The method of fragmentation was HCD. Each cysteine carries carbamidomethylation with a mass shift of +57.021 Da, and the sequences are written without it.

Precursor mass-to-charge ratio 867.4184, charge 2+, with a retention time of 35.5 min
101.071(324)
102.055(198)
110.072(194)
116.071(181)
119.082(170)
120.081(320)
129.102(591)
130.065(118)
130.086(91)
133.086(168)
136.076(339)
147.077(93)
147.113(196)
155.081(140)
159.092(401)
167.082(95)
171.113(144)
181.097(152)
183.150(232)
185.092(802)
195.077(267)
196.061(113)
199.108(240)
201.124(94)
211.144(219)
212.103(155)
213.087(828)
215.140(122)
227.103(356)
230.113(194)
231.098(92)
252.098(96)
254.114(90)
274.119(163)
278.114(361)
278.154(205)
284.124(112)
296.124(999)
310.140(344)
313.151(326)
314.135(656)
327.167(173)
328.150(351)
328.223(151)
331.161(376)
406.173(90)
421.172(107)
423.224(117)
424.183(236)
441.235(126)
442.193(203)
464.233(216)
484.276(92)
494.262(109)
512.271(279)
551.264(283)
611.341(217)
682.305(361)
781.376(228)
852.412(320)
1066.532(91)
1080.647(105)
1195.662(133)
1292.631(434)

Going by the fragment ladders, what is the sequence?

The precursor's neutral mass is 1732.822 Da, given m/z 867.4184 and charge 2+.

y ladder as read from the C-terminus, with water plus a proton (19.018) as the base:
y1 147.113: +128.095 = K
y2 278.154: +131.041 = M
y3 464.233: +186.079 = W
y4 551.264: +87.031 = S
y5 682.305: +131.041 = M
y6 781.376: +99.071 = V
y7 852.412: +71.036 = A
y 1292.631: +440.219 = an open gap
Spacing between the final y ion and MH+: 441.20 = an open gap

For the b series, read from the N-terminus and start from a proton (1.007):
b2 213.087: +212.080 = maybe D + P; order not shown
b3 314.135: +101.048 = T
b4 442.193: +128.058 = Q

What the steps support is {212.080}TQ{440.219}AVMSWMK; they leave the rest open.

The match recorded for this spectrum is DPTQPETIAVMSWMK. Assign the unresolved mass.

212.080 Da is DP, whose residues add up to 212.080.
440.219 Da is PETI, whose residues add up to 440.227.
Total: 1732.816 Da calculated, 1732.822 Da from the precursor.

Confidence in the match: confident
Fragment annotation: y1 at 147.113; y2 at 278.154; y3 at 464.233; y4 at 551.264; y5 at 682.305; y6 at 781.376; y7 at 852.412; y11 at 1292.631; b2 at 213.087; b3 at 314.135; b4 at 442.193; y1-H2O at 129.102; y1-NH3 at 130.086; b2-H2O at 195.077; b3-H2O at 296.124; b4-H2O at 424.183; a2 at 185.092; internal-AV at 171.113; internal-PT-H2O at 181.097; internal-PT at 199.108; internal-TQ-H2O at 212.103; internal-TI at 215.140; internal-PE at 227.103; internal-TQ at 230.113; internal-ET at 231.098; internal-SW at 274.119; internal-PET-H2O at 310.140; internal-PTQ at 327.167; internal-PET at 328.150; internal-PETI at 441.235; internal-PETIA at 512.271; internal-PETIAV at 611.341; immonium Q at 101.071; immonium E at 102.055; immonium W at 159.092